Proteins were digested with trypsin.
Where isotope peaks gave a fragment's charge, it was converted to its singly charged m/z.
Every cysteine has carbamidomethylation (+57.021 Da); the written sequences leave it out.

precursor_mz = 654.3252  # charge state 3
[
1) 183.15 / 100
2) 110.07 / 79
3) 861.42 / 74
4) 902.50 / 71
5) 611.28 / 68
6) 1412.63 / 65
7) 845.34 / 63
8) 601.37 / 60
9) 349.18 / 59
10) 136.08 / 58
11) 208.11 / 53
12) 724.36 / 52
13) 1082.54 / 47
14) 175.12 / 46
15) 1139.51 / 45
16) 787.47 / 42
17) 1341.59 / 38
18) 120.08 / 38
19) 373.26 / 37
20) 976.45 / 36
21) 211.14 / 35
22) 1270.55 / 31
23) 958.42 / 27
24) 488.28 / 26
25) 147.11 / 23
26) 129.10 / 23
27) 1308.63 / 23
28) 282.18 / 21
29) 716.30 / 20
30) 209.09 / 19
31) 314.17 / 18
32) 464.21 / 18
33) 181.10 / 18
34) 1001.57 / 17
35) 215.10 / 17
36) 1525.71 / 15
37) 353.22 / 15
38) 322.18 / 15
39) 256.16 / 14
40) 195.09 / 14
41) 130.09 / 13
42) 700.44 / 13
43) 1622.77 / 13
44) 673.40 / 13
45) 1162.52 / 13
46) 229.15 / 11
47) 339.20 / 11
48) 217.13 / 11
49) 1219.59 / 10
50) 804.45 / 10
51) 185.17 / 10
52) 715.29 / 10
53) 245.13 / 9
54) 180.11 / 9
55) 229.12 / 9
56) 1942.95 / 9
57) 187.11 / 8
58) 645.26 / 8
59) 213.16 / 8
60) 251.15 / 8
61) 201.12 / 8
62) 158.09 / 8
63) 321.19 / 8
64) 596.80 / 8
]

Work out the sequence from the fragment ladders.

The precursor at m/z 654.3252, charge 3+, has a neutral mass of 1959.954 Da.

y series, C-terminal end first, starting from the mass of water plus a proton (19.018):
y1 175.12: +156.10 = R
y3 349.18: +174.06 = tentatively S + S
y4 464.21: +115.03 = D
y5 611.28: +147.07 = F
y6 724.36: +113.08 = L/I
y7 861.42: +137.06 = H
y8 976.45: +115.03 = D
y9 1139.51: +163.06 = Y
y10 1270.55: +131.04 = M
y11 1341.59: +71.04 = A
y12 1412.63: +71.04 = A
y13 1525.71: +113.08 = L/I
y14 1622.77: +97.06 = P
MH+ - last y ion: 338.19 = a gap that this step does not resolve

What the steps support is (338.19 Da)PLAAMYDHLFD(174.06 Da)R; they leave the rest open. L = Leu or Ile.

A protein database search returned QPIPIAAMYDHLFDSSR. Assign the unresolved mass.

- QPI: calculated 338.195, observed 338.19
- SS: calculated 174.064, observed 174.06
The peptide's calculated mass is 1959.951 Da.

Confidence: 0.99
Ion assignments: immonium H (110.07), immonium F (120.08), immonium Y (136.08), y1-NH3 (158.09), y1 (175.12), internal PI-CO (183.15), b2-H2O (208.11), b2-NH3 (209.09), internal PI (211.14), internal HL (251.15), internal PIA (282.18), b3-H2O (321.19), b3-NH3 (322.18), b3 (339.20), y3 (349.18), internal PIAA (353.22), y4 (464.21), y5 (611.28), b7-H2O (673.40), y6 (724.36), b8-H2O (804.45), y7 (861.42), y8 (976.45), b10-H2O (1082.54), y9 (1139.51), b11-H2O (1219.59), y10 (1270.55), y11 (1341.59), y12 (1412.63), y13 (1525.71), y14 (1622.77)